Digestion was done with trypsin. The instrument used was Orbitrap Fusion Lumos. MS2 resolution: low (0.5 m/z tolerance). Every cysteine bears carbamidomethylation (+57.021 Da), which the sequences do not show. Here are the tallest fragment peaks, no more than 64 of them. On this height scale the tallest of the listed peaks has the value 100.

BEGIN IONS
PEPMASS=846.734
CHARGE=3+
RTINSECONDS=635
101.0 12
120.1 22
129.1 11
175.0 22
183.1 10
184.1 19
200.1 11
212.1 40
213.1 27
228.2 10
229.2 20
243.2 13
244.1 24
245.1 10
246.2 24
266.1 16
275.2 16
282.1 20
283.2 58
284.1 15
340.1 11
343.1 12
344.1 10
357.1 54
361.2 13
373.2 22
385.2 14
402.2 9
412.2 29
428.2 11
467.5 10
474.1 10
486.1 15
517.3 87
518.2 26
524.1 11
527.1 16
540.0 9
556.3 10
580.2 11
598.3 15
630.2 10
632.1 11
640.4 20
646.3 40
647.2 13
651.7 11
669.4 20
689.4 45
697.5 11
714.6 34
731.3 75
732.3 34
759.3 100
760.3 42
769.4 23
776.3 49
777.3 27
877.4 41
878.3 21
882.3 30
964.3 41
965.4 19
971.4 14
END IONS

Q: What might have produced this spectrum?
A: RTDICLPDSSPNAFSTSGDGVVSR (confident)

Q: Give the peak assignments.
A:
759.3	b6
517.3	y5
776.3	y8
689.4	y7
760.3	b6 iso1
877.4	y9
964.3	y10
646.3	b5
714.6	b13++
882.3	b16++
777.3	y8 iso1
518.2	y5 iso1
244.1	y2-H2O or b4++
175.0	y1
373.2	b3
120.1	imm F
878.3	y9 iso1
965.4	y10 iso1
486.1	b4 or b8++
971.4	b8
361.2	y3
647.2	b5 iso1
343.1	y3-H2O
129.1	a1
697.5	y14++
632.1	y6
556.3	y11++

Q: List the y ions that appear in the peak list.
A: y1, y3, y5, y6, y7, y8, y9, y10, y11 and y14.

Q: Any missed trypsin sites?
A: Uncut after R1; total 1.

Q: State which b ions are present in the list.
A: b3, b5, b6, b8, b13 and b16.